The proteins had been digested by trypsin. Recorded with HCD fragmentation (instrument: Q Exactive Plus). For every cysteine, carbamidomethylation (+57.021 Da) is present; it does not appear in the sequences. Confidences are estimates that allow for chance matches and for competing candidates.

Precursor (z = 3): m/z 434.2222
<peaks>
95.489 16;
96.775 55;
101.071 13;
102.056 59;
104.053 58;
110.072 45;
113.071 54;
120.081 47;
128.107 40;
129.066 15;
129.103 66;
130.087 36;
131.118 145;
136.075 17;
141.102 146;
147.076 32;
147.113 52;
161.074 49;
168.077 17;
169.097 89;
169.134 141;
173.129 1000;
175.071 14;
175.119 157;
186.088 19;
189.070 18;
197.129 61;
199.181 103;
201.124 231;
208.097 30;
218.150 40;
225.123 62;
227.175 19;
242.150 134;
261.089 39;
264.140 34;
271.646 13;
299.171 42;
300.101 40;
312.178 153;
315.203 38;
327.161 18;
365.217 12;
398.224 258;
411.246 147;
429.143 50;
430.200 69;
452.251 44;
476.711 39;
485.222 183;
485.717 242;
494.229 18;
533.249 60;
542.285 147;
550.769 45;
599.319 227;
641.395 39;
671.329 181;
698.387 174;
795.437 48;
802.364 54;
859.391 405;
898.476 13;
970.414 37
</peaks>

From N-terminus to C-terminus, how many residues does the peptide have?
The peptide has 11 residues.

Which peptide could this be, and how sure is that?
SLLQGMEMVHR
Match confidence: 0.99

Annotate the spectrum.
immonium Q = 101.071, immonium E = 102.056, immonium M = 104.053, immonium H = 110.072, internal GM-CO = 161.074, a2 = 173.129, y1 = 175.119, internal QG = 186.088, internal GM = 189.070, internal LL-CO = 199.181, b2 = 201.124, internal LL = 227.175, internal LQ = 242.150, internal ME = 261.089, y4(2+) = 271.646, internal LQG = 299.171, y2 = 312.178, y5-H2O(2+) = 327.161, y3 = 411.246, y7(2+) = 430.200, y8-H2O(2+) = 485.222, y8-NH3(2+) = 485.717, y8(2+) = 494.229, y4 = 542.285, y9(2+) = 550.769, y5 = 671.329, y6 = 802.364, y7 = 859.391, y8-NH3 = 970.414
Likely co-fragmented peptide: APVFSFAK (2+), giving y1 = 147.113, b2 = 169.097, y2 = 218.150, y3 = 365.217, y4 = 452.251, y5 = 599.319, y6 = 698.387, y7 = 795.437